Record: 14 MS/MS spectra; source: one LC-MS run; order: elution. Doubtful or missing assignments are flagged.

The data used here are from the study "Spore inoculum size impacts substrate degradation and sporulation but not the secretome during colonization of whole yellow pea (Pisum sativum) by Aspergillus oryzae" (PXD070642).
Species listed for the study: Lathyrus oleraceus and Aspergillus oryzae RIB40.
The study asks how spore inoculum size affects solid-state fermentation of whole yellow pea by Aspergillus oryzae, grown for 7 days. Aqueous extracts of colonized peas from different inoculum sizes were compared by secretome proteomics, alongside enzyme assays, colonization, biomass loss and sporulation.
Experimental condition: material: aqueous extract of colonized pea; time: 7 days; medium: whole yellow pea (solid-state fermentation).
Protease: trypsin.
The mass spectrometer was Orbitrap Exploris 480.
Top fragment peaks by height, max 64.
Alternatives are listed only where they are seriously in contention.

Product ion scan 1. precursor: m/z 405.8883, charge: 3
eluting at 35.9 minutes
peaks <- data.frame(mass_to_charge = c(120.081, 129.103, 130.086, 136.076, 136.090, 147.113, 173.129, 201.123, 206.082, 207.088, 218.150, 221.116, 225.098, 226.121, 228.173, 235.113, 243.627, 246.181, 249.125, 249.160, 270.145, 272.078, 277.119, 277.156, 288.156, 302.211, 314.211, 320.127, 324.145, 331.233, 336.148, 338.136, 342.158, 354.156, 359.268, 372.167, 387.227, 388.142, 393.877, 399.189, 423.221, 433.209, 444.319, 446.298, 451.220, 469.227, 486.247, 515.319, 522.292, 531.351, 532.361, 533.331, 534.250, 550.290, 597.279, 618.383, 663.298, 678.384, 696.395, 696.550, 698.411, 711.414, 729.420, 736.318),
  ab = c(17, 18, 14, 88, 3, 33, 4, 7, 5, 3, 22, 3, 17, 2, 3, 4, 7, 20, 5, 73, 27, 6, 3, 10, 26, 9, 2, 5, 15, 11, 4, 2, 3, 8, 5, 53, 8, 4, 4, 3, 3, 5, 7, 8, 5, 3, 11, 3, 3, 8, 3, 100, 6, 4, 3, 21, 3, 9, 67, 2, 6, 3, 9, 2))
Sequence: HSFPQSSLIAK at M+1
Posterior probability: 99%
Calculated monoisotopic mass: 1213.6455 Da
From protein: Leucine aminopeptidase A (lapA, Q2U1F3)
Location: 152-162
Protein's organism: Aspergillus oryzae
Labelled peaks:
| m/z | ion |
|---|---|
| 372.167 | b3+ |
| 147.113 | y1+ |
| 270.145 | int(SSL-H2O) |
| 288.156 | int(SSL) |
| 218.150 | y2+ |
| 618.383 | y6+ |
| 129.103 | y1-H2O+ |
| 120.081 | imm(F) |
| 225.098 | b2+ |
| 130.086 | y1-NH3+ |
| 331.233 | y3+ |
| 729.420 | y7-NH3+ |
| 531.351 | y5+ |
| 354.156 | b3-H2O+ |
| 444.319 | y4+ |
| 201.123 | y2-NH3+ |
| 235.113 | b4++ |
| 597.279 | b5+ |
| 207.088 | b2-H2O+ |
| 314.211 | y3-NH3+ |

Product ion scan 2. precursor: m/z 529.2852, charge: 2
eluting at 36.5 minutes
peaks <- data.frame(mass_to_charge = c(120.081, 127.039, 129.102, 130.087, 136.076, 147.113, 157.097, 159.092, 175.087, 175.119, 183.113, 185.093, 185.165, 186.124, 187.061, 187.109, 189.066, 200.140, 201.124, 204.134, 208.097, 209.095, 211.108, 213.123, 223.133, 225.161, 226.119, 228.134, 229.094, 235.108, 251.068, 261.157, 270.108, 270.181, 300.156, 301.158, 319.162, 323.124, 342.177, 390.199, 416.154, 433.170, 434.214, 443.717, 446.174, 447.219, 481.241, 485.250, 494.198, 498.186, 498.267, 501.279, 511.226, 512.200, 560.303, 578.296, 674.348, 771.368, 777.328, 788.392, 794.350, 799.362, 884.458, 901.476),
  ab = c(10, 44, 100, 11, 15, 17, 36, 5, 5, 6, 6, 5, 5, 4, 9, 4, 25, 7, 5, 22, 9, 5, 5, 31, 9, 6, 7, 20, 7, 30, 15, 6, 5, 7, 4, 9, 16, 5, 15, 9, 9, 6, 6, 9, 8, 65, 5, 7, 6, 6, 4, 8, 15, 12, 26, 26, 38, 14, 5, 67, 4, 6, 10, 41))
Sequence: GVLNNIGADGK
Posterior probability: 99%
Calculated monoisotopic mass: 1056.5564 Da
Error: -0.5 ppm
From protein: glucan 1,4-alpha-glucosidase (AO090003000321, Q2ULP9)
Location: 44-54
Protein's organism: Aspergillus oryzae
Labelled peaks:
| m/z | ion |
|---|---|
| 129.102 | a2+ |
| 788.392 | y8+ |
| 447.219 | y5+ |
| 901.476 | y9+ |
| 674.348 | y7+ |
| 157.097 | b2+ |
| 560.303 | y6+ |
| 204.134 | y2+ |
| 228.134 | int(LN) |
| 147.113 | y1+ |
| 319.162 | y3+ |
| 342.177 | int(LNN) |
| 771.368 | y8-NH3+ |
| 130.087 | y1-NH3+ |
| 390.199 | y4+ |
| 229.094 | int(NN) |
| 270.181 | b3+ |
| 200.140 | int(LN-CO) |
| 481.241 | b5-NH3+ |
| 187.109 | y2-NH3+ |
| 498.267 | b5+ |
| 186.124 | y2-H2O+ |

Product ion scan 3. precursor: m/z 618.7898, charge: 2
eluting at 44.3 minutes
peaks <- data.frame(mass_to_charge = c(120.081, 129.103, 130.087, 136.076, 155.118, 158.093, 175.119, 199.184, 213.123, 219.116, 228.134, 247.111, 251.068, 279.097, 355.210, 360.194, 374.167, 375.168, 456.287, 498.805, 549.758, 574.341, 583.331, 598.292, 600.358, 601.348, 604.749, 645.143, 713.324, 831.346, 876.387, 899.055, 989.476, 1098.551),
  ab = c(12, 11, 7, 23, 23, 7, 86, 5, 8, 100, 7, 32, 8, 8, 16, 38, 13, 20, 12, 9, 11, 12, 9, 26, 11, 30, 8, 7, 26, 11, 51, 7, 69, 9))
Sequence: M[Oxidation]VLYDGGEHAK at M+1
Posterior probability: 99%
Calculated monoisotopic mass: 1234.5652 Da
From protein: Formate dehydrogenase (AO090701000046, Q2U9F8)
Location: 1-11
Protein's organism: Aspergillus oryzae
Labelled peaks:
| m/z | ion |
|---|---|
| 219.116 | a2+ |
| 989.476 | y9+ |
| 876.387 | y8+ |
| 360.194 | b3+ |
| 247.111 | b2+ |
| 713.324 | y7+ |
| 598.292 | y6+ |
| 136.076 | imm(Y) |
| 355.210 | y3+ |
| 129.103 | y1-H2O+ |
| 279.097 | int(YD) |
| 130.087 | y1-NH3+ |

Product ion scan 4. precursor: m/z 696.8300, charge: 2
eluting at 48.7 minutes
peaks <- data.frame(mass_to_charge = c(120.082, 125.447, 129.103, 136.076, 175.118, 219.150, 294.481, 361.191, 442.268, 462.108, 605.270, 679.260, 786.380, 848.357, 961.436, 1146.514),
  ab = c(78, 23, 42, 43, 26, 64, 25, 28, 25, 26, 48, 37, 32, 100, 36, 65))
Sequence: FVNAINEPDW[Dioxidation]R
Posterior probability: 85%
Calculated monoisotopic mass: 1391.6470 Da
Error: -1.1 ppm
From protein: DNA, SC020 (AO090020000042, Q2U576)
Location: 296-306
Protein's organism: Aspergillus oryzae
Labelled peaks:
| m/z | ion |
|---|---|
| 848.357 | y6+ |
| 120.082 | imm(F) |
| 1146.514 | y9+ |
| 219.150 | a2+ |
| 605.270 | y4+ |
| 961.436 | y7+ |
| 361.191 | b3+ |
| 175.118 | y1+ |

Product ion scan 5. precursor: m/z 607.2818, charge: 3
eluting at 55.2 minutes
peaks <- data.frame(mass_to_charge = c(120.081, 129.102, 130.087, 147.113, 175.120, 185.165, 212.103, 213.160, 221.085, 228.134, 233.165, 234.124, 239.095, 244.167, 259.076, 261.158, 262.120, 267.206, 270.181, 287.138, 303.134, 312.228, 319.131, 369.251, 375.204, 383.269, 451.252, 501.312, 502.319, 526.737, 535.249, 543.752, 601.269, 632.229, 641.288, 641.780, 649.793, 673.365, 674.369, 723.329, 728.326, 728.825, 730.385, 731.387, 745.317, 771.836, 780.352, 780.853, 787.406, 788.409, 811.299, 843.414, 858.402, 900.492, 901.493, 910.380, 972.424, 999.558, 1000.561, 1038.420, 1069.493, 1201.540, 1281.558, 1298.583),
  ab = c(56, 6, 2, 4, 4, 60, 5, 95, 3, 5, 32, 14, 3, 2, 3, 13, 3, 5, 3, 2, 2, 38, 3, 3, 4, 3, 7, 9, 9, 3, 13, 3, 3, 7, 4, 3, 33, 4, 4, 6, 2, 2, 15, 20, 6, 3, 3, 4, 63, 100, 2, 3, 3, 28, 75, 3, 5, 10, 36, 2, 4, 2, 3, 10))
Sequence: FLNFPDENHW[Dioxidation]VQNK
Posterior probability: 45%
Labelled peaks:
| m/z | ion |
|---|---|
| 120.081 | imm(F) |
| 649.793 | y10++ |
| 233.165 | a2+ |
| 261.158 | b2+ |
| 1298.583 | y10+ |
| 129.102 | y1-H2O+ |
| 723.329 | y11++ |
| 780.853 | b12++ 13C |
| 375.204 | b3+ |
| 641.288 | y10-NH3++ |
| 147.113 | y1+ |
| 771.836 | b12-NH3++ |
| 780.352 | b12++ |
| 843.414 | y6+ |
| 543.752 | y8++ |
| 601.269 | y9++ |
| 1281.558 | y10-NH3+ |
| 130.087 | y1-NH3+ |
| 1201.540 | y9+ |
| 811.299 | int(PDENHW[Dioxidation]) |

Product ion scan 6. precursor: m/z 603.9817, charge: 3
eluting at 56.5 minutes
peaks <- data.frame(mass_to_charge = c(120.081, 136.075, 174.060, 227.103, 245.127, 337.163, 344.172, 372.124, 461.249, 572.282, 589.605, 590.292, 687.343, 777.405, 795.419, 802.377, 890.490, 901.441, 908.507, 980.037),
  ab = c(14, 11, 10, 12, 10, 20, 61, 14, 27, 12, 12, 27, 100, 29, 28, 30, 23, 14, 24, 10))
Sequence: AQHPFLTIVDPEAQSR at M+1
Posterior probability: 90%
Calculated monoisotopic mass: 1807.9217 Da
From protein: DNA, SC005 (AO090005000167, Q2UT41)
Location: 378-393
Protein's organism: Aspergillus oryzae
Labelled peaks:
| m/z | ion |
|---|---|
| 687.343 | y6+ |
| 344.172 | y6++ |
| 802.377 | y7+ |
| 777.405 | b7-H2O+ |
| 795.419 | b7+ |
| 461.249 | y4+ |
| 590.292 | y5+ |
| 908.507 | b8+ |
| 890.490 | b8-H2O+ |
| 337.163 | b3+ |
| 120.081 | imm(F) |
| 901.441 | y8+ |
| 227.103 | int(PE) |
| 572.282 | y5-H2O+ |
| 245.127 | y2-NH3+ |

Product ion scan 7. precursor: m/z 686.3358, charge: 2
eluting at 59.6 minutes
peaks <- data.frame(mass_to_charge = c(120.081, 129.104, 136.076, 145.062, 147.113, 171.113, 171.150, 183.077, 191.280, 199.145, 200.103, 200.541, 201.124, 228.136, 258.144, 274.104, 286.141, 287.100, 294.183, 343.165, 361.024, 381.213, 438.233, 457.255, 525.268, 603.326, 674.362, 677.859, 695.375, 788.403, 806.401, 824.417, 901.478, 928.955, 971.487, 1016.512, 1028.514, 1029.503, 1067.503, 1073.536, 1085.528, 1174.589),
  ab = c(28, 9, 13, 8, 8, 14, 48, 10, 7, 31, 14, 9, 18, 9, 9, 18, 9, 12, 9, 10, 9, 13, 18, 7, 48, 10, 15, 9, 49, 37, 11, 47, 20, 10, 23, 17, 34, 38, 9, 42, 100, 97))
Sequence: GDIGGFEGISGSFK at M+1
Posterior probability: 99%
Calculated monoisotopic mass: 1369.6514 Da
From protein: Neutral ceramidase (AO090001000449, Q2UN98)
Location: 741-754
Protein's organism: Aspergillus oryzae
Labelled peaks:
| m/z | ion |
|---|---|
| 1085.528 | y11+ |
| 695.375 | y7+ |
| 525.268 | y5+ |
| 824.417 | y8+ |
| 1028.514 | y10+ |
| 120.081 | imm(F) |
| 971.487 | y9+ |
| 438.233 | y4+ |
| 201.124 | int(IS) |
| 171.113 | int(IG) |
| 381.213 | y3+ |
| 806.401 | y8-H2O+ |
| 343.165 | b4+ |
| 294.183 | y2+ |
| 228.136 | int(IGG) |
| 286.141 | b3+ |
| 258.144 | a3+ |
| 129.104 | y1-H2O+ |
| 145.062 | a2+ |
| 147.113 | y1+ |

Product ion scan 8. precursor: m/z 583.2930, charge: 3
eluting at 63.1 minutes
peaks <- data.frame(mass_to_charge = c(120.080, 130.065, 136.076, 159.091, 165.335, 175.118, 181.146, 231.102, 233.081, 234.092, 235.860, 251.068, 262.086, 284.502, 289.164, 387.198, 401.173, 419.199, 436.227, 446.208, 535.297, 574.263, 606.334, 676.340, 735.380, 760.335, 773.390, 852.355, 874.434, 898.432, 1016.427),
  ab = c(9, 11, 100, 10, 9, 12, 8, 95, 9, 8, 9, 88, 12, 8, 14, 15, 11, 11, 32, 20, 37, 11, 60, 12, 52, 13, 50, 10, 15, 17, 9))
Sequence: C[Carbamidomethyl]TALQWLTPAQTSNR at M+1
Posterior probability: 99%
Calculated monoisotopic mass: 1745.8519 Da
From protein: Leucine aminopeptidase 2 (AO090011000940, Q2TZ99)
Location: 117-131
Protein's organism: Aspergillus oryzae
Labelled peaks:
| m/z | ion |
|---|---|
| 773.390 | y7+ |
| 446.208 | b4+ |
| 874.434 | y8+ |
| 387.198 | y7++ |
| 289.164 | y2+ |
| 760.335 | b6+ |
| 676.340 | y6+ |
| 175.118 | y1+ |
| 262.086 | b2+ |
| 574.263 | b5+ |
| 159.091 | imm(W) |
| 234.092 | a2+ |

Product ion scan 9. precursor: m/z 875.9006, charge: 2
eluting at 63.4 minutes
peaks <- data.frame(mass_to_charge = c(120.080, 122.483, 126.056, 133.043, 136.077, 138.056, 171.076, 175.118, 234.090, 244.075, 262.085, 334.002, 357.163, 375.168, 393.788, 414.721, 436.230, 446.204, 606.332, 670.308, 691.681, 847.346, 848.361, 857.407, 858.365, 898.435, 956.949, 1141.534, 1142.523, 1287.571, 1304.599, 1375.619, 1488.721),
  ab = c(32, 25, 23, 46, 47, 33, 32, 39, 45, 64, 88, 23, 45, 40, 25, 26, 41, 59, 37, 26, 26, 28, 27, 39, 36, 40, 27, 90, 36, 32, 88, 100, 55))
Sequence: C[Carbamidomethyl]TIAYNEYEAVFNR at M+1
Posterior probability: 99%
Calculated monoisotopic mass: 1748.7828 Da
From protein: DNA, SC005 (AO090005000386, Q2USK9)
Location: 240-253
Protein's organism: Aspergillus oryzae
Labelled peaks:
| m/z | ion |
|---|---|
| 1375.619 | y11+ |
| 1141.534 | y9+ |
| 262.085 | b2+ |
| 1304.599 | y10+ |
| 244.075 | b2-H2O+ |
| 446.204 | b4+ |
| 1488.721 | y12+ |
| 136.077 | imm(Y) |
| 133.043 | a1+ |
| 234.090 | a2+ |
| 357.163 | b3-H2O+ |
| 436.230 | y3+ |
| 375.168 | b3+ |
| 898.435 | y7+ |
| 175.118 | y1+ |
| 606.332 | y5+ |
| 120.080 | imm(F) |
| 1287.571 | y10-NH3+ |

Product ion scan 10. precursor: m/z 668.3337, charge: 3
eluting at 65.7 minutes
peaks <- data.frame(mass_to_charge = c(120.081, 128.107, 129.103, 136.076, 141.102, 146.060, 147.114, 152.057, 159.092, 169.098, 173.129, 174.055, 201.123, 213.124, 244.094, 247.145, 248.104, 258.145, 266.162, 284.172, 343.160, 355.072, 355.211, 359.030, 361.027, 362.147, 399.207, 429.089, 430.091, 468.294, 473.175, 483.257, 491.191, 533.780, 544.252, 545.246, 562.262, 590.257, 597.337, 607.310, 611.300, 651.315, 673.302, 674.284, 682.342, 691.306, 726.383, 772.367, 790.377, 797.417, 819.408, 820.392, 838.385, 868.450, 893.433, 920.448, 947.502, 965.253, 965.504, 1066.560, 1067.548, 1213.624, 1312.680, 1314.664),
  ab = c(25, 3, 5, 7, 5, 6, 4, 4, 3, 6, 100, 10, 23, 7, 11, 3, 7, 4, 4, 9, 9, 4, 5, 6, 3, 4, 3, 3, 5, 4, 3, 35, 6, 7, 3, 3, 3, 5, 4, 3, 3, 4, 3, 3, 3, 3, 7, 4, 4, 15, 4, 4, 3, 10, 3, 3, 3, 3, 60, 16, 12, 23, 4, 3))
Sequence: SIGW[Trp->Kynurenin]NEVFTPAAEELAHK
Posterior probability: 85%
Calculated monoisotopic mass: 2001.9796 Da
Error: -0.2 ppm
From protein: Probable exo-1,4-beta-xylosidase bxlB (bxlB, Q2TYT2)
Location: 394-411
Protein's organism: Aspergillus oryzae
Labelled peaks:
| m/z | ion |
|---|---|
| 173.129 | a2+ |
| 965.504 | y9+ |
| 483.257 | y9++ |
| 120.081 | imm(F) |
| 201.123 | b2+ |
| 1213.624 | y11+ |
| 1066.560 | y10+ |
| 797.417 | y7+ |
| 244.094 | int(NE) |
| 868.450 | y8+ |
| 284.172 | y2+ |
| 343.160 | int(NEV) |
| 533.780 | y10++ |
| 726.383 | y6+ |
| 248.104 | int(GW[Trp->Kynurenin]) |
| 169.098 | int(PA) |
| 491.191 | int(GW[Trp->Kynurenin]NE) |
| 141.102 | int(PA-CO) |
| 355.211 | y3+ |
| 129.103 | y1-H2O+ |
| 147.114 | y1+ |
| 362.147 | int(GW[Trp->Kynurenin]N) |
| 468.294 | y4+ |
| 790.377 | b7+ |
| 1312.680 | y12+ |
| 597.337 | y5+ |
| 772.367 | b7-H2O+ |
| 266.162 | y2-H2O+ |
| 258.145 | b3+ |
| 674.284 | b6-NH3+ |
| 893.433 | y16-NH3++ |
| 691.306 | b6+ |
| 611.300 | int(PAAEEL) |
| 247.145 | int(VF) |
| 607.310 | y11++ |
| 159.092 | imm(W) |
| 673.302 | b6-H2O+ |
| 947.502 | y9-H2O+ |
| 562.262 | b5+ |
| 544.252 | b5-H2O+ |
| 399.207 | y7++ |

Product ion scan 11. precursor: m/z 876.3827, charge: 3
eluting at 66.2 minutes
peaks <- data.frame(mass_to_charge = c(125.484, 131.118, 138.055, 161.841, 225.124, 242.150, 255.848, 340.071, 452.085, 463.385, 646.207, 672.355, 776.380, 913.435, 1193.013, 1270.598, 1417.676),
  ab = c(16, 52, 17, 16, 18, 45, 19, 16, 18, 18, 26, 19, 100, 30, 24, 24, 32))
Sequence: LQDEENFM[Oxidation]WFDELHPSQTTDK at M+1
Posterior probability: 70%
Next best: LQDEENFMW[Oxidation]FDELHPSQTTDK at M+1 (confidence 15%)
From protein: DNA, SC111 (AO090701000315, Q2U8S1)
Location: 313-333
Protein's organism: Aspergillus oryzae
Labelled peaks, taking the likeliest candidate:
| m/z | ion |
|---|---|
| 776.380 | y7+ |
| 242.150 | b2+ |
| 1417.676 | y12+ |
| 913.435 | y8+ |
| 1193.013 | y19++ |
| 1270.598 | y11+ |
| 225.124 | b2-NH3+ |

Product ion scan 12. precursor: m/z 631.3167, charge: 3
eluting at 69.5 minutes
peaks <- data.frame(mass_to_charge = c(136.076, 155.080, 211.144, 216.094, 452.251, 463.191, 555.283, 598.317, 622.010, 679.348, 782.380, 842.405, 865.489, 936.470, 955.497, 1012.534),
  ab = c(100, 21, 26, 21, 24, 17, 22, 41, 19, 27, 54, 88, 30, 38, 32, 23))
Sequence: LPASGGAGGNPGLYEDLFR at M+1
Posterior probability: 90%
Calculated monoisotopic mass: 1889.9272 Da
From protein: Probable beta-glucosidase A (bglA, Q2UUD6)
Location: 747-765
Protein's organism: Aspergillus oryzae
Labelled peaks:
| m/z | ion |
|---|---|
| 136.076 | imm(Y) |
| 842.405 | y6+ |
| 782.380 | b10+ |
| 936.470 | b12+ |
| 955.497 | y7+ |
| 679.348 | y5+ |
| 211.144 | b2+ |
| 555.283 | y9++ |
| 155.080 | int(PG) |

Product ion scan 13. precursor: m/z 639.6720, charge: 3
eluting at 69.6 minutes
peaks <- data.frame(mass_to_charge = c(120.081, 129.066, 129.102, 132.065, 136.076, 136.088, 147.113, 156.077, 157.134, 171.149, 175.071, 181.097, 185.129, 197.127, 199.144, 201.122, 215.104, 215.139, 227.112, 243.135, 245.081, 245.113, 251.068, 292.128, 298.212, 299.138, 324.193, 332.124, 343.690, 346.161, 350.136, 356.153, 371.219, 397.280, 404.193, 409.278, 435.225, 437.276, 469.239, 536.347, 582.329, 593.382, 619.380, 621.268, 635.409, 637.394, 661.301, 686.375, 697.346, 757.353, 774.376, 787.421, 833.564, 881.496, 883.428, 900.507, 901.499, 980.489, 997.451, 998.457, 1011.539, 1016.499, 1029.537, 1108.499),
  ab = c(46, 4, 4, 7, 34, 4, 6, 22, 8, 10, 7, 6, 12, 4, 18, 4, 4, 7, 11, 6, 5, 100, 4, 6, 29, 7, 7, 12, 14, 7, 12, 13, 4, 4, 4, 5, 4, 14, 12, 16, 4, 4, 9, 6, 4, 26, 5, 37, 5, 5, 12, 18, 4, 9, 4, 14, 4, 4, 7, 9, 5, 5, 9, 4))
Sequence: IAANFQEIELTPEEIAK at M+1
Posterior probability: 90%
Calculated monoisotopic mass: 1914.9939 Da
From protein: D-xylose reductase [NAD(P)H] (AO090023000264, Q2UHY1)
Location: 276-292
Protein's organism: Aspergillus oryzae
Labelled peaks:
| m/z | ion |
|---|---|
| 120.081 | imm(F) |
| 686.375 | y6+ |
| 787.421 | y7+ |
| 343.690 | y6++ |
| 900.507 | y8+ |
| 185.129 | b2+ |
| 774.376 | b7+ |
| 1029.537 | y9+ |
| 157.134 | a2+ |
| 147.113 | y1+ |
| 1016.499 | b9+ |
| 1011.539 | y9-H2O+ |
| 757.353 | b7-NH3+ |
| 404.193 | int(AANF) |
| 129.102 | y1-H2O+ |
| 201.122 | y2-NH3+ |

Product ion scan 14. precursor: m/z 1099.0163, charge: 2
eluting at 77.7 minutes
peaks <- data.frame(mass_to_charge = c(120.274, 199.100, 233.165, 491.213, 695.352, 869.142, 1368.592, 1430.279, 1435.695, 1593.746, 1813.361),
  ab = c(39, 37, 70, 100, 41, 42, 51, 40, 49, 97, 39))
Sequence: FIDDISANQVENPIDGEISV with a sodium ion in place of a proton (+21.982 Da) (unlocalised)
Posterior probability: 40%
Labelled peaks:
| m/z | ion |
|---|---|
| 491.213 | b4+ |
| 1593.746 | y15+ |
| 233.165 | a2+ |
| 1368.592 | b12+ |
| 1435.695 | y13+ |